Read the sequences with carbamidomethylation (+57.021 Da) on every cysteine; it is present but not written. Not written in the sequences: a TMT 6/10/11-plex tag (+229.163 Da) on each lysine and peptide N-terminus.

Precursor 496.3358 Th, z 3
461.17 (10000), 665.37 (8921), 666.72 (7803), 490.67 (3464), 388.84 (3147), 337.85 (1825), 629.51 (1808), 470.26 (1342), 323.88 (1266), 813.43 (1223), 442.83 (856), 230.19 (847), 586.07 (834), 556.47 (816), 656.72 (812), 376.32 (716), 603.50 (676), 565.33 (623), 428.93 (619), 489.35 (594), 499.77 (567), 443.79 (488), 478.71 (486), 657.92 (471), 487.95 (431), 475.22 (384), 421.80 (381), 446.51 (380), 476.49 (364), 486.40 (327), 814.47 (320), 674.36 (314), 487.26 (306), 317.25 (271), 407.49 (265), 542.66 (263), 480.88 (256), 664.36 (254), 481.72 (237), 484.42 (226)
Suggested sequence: SKPLNLK
Reliability: secure, 98%
PTMs: only the fixed ones; Calculated monoisotopic mass: 1485.9851 Da; Cleavages seen: 5 of 6; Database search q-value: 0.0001; Protein's organism: Mus musculus; Neutral mass: 1485.986 Da; Residues the ladder does not order: P3-L4
Assigned peaks: y1 +K at 376.32; y2 +L at 489.35; y3 +N at 603.50; y5 +PL at 813.43; y5²⁺ at 407.49; y6²⁺ +K at 586.07; b1 +S at 317.25; b2 +K at 674.36; b2²⁺ at 337.85; b4²⁺ +PL at 442.83; b5²⁺ +N at 499.77; b6²⁺ +L at 556.47; parent-H2O³⁺ at 490.67; y5 M+1 at 814.47

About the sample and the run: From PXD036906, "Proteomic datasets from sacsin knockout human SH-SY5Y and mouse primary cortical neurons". Sample organism: Mus musculus. The sample was digested using trypsin. The peptide ions were fragmented by CID. Low-resolution MS/MS; allow 0.5 m/z on fragment masses.